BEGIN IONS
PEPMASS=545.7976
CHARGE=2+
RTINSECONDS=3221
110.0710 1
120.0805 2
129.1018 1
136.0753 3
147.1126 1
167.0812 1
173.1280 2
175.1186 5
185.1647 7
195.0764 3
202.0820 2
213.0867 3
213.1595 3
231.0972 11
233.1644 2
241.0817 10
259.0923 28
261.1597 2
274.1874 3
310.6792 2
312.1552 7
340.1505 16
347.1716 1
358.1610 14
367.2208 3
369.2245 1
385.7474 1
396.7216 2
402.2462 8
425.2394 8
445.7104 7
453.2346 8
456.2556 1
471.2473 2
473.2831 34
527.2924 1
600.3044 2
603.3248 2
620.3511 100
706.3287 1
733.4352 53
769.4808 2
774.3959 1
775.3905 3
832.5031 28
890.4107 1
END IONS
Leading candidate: EEVIFAQVR
Conf.: almost certain
Mods: none; Calculated monoisotopic mass: 1089.5819 Da; Error: -1.1 ppm; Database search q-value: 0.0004
Interpreted peaks:
175.1186,y1
274.1874,y2
402.2462,y3
473.2831,y4
620.3511,y5
310.6792,y5++
733.4352,y6
367.2208,y6++
832.5031,y7
259.0923,b2
358.1610,b3
471.2473,b4
456.2556,y4-NH3
603.3248,y5-NH3
241.0817,b2-H2O
340.1505,b3-H2O
453.2346,b4-H2O
600.3044,b5-H2O
231.0972,a2
185.1647,int. VI-CO
213.1595,int. VI
233.1644,int. IF-CO
261.1597,int. IF
347.1716,int. FAQ
120.0805,imm. F

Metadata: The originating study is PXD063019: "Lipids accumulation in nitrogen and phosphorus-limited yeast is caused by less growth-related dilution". Species in the dataset: Yarrowia lipolytica and Rhodotorula toruloides. The sample: strain: IFO0880; material: cells; method: label-free data-dependent acquisition, Orbitrap Fusion Lumos. Proteolysis was carried out with trypsin. Ions fragmented via HCD.